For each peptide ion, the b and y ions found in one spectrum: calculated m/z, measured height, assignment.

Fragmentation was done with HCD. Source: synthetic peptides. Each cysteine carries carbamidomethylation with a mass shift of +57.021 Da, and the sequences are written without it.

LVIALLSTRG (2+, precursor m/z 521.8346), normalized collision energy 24
213.160   1000 [b2]
232.140   40 [y2]
323.698   50 [y6^2+]
326.244   330 [b3]
333.188   120 [y3]
397.281   450 [b4]
415.758   410 [y8^2+]
420.220   610 [y4]
484.319   90 [b9^2+]
510.365   310 [b5]
533.304   700 [y5]
623.449   110 [b6]
646.388   550 [y6]
710.481   20 [b7]
717.425   650 [y7]
830.509   870 [y8]
929.578   40 [y9]

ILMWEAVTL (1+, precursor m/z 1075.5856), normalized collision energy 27
227.175   170 [b2]
233.150   60 [y2]
358.216   260 [b3]
544.295   300 [b4]
673.338   390 [b5]
718.377   90 [y6]
744.375   1000 [b6]
843.443   760 [b7]
944.491   270 [b8]

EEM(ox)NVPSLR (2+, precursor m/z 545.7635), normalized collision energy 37
175.119   100 [y1]
236.648   10 [y4^2+]
259.092   10 [b2]
288.203   20 [y2]
375.235   70 [y3]
406.128   10 [b3]
472.288   1000 [y4]
571.356   110 [y5]
685.399   160 [y6]
832.435   20 [y7]

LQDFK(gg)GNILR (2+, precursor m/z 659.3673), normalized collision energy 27
175.119   120 [y1]
242.150   330 [b2]
288.203   110 [y2]
357.177   180 [b3]
401.287   40 [y3]
407.748   20 [y6^2+]
481.283   60 [y7^2+]
504.245   30 [b4]
515.330   50 [y4]
538.796   130 [y8^2+]
572.352   440 [y5]
602.825   220 [y9^2+]
746.383   110 [b5]
814.489   240 [y6]
917.448   10 [b7]
961.558   220 [y7]
1030.532   50 [b8]
1076.585   1000 [y8]
1143.616   30 [b9]
1204.643   20 [y9]